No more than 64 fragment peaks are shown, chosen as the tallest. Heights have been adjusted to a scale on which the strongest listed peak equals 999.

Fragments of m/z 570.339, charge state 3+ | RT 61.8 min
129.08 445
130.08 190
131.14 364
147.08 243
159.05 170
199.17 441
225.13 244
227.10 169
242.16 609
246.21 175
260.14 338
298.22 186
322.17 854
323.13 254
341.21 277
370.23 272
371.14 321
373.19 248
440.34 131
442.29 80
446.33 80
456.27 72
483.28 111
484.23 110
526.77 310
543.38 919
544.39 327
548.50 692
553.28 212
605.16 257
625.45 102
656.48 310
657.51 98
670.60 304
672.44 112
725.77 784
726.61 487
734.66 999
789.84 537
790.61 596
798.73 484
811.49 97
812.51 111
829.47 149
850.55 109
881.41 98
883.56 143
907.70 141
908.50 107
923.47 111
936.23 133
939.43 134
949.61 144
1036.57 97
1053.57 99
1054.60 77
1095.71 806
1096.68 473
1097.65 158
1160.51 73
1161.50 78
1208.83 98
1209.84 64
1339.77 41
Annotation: 147.08 [y1 +K], 246.21 [y2 +V], 446.33 [y4 +SL], 543.38 [y5 +P], 656.48 [y6 +I], 883.56 [y8 +KV], 442.29 [y8++], 1095.71 [y10 +PD], 548.50 [y10++], 1208.83 [y11 +L], 605.16 [y11++], 1339.77 [y12 +M], 670.60 [y12++], 734.66 [y13++ +Q], 798.73 [y14++ +Q], 242.16 [b2 +IQ], 370.23 [b3 +Q], 1053.57 [b9], 129.08 [y1-H2O], 341.21 [y3-H2O], 225.13 [b2-NH3], 483.28 [b4-H2O], 1036.57 [b9-NH3], 544.39 [y5 M+1], 657.51 [y6 M+1], 1054.60 [b9 M+1], 1096.68 [y10 M+1], 1209.84 [y11 M+1]
Possible sequences: {"IQQMLPDKVIPSLVK": 0.99}
Modified residues: none
Elemental formula: C78H137N19O21S
Theoretical neutral mass: 1707.9957 Da
Bonds covered: 11 of 14
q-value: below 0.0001
Protein match: REST corepressor 2 (Rcor2, Q8C796)
Protein positions: 157-171
Organism: Mus musculus
Order not fixed by the main ion series: P6-D7, K8-V9, S12-L13

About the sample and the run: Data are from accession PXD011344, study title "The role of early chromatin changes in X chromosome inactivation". Material from Mus musculus was analysed. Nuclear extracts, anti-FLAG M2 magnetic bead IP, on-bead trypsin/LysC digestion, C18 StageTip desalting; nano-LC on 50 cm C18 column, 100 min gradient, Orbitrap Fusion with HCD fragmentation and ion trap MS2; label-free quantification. Conditions of this sample: strain: TX1072 female embryonic stem cell line or derived clone; material: embryonic stem cell nuclear extract; extract: anti-FLAG immunoprecipitation, on-bead digest. Protease used: trypsin. For these measurements the instrument was Orbitrap Fusion and fragmentation was done by HCD. MS2 resolution: low (0.5 m/z tolerance).